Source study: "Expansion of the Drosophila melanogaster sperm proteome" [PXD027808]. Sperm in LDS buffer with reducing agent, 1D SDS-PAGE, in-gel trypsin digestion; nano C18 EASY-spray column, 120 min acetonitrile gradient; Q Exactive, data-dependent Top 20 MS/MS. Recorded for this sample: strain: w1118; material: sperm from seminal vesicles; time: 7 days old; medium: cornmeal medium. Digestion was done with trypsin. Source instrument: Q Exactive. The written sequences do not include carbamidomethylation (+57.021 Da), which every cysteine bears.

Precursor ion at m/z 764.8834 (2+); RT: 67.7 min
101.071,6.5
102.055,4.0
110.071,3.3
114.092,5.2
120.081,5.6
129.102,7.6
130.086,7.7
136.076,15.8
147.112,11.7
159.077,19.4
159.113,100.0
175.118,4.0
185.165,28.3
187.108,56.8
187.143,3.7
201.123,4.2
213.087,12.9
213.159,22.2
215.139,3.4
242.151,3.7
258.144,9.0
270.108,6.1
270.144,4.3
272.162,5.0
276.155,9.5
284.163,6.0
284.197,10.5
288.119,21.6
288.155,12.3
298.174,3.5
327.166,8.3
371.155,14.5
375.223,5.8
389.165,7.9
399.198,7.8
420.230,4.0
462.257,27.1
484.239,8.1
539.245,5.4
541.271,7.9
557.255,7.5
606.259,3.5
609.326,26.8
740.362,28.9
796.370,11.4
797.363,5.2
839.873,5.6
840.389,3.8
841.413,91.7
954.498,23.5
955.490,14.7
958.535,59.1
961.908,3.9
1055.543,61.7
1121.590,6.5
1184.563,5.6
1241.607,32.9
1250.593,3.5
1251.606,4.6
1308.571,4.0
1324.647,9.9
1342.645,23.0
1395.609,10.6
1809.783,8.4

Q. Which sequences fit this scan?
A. SVTGETITMFSVEK
ID confidence: near certain

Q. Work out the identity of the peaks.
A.
159.113 → a2
841.413 → y7
1055.543 → y9
187.108 → b2
1241.607 → y11
740.362 → y6
462.257 → y4
609.326 → y5
954.498 → y8
1342.645 → y12
288.119 → internal TGE
159.077 → internal TG
288.155 → b3
147.112 → y1
1324.647 → y12-H2O
276.155 → y2
258.144 → y2-H2O
327.166 → b4-H2O
389.165 → internal TGET
130.086 → y1-NH3
129.102 → y1-H2O
557.255 → b6-H2O
270.108 → internal TGE-H2O
375.223 → y3
120.081 → imm. F
270.144 → b3-H2O
201.123 → internal VT
102.055 → imm. E
187.143 → internal TI-CO
215.139 → internal TI